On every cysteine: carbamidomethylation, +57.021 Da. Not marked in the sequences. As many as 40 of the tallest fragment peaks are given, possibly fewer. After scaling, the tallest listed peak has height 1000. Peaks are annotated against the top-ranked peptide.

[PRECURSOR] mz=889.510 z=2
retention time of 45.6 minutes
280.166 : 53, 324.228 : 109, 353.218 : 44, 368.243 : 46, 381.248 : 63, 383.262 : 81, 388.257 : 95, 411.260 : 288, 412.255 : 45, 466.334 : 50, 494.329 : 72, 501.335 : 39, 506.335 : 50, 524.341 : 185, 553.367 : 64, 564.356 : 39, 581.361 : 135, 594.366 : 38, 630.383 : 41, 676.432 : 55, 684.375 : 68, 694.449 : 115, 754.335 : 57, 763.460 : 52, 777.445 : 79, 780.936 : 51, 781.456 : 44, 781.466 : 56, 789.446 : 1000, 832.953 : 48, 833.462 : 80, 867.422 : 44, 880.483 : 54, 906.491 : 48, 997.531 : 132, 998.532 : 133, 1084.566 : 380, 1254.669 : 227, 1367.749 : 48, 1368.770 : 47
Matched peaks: y3 388.257, y4 501.335, y5 630.383, y6 777.445, y8 997.531, y9 1084.566, y11 1254.669, y12 1367.749, y12²⁺ 684.375, y14²⁺ 789.446, y15²⁺ 832.953, b4 411.260, b5 524.341, b6 581.361, b7 694.449, b8 781.466, y14-NH3²⁺ 780.936, b3-H2O 280.166, b5-H2O 506.335, b7-H2O 676.432, b8-H2O 763.460, a4 383.262, a6 553.367, parent-H2O²⁺ 880.483, int(PIL) 324.228, int(PILG) 381.248, int(PILGL) 494.329, y15²⁺ 13C 833.462, y8 13C 998.532
ID: LSPILGLSGYFEILQK (0.99)
PTMs: none
Monoisotopic mass: 1777.0026 Da
Explained intensity: 88%
Backbone bonds with an ion: 11 of 15
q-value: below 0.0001
Measured neutral mass: 1777.005 Da
Residues the ladder does not order: P3-I4, G9-Y10, L14-K16

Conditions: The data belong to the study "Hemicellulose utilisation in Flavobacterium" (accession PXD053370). Sample source (organism): Flavobacterium sp. F52. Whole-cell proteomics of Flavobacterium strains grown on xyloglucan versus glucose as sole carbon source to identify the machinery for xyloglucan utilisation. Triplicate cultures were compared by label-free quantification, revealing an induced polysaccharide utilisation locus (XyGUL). Experimental condition: strain: DSM2064 (UW101); material: whole cells; medium: minimal A medium with glucose. Cleaved with trypsin. The spectra were recorded on Orbitrap Fusion.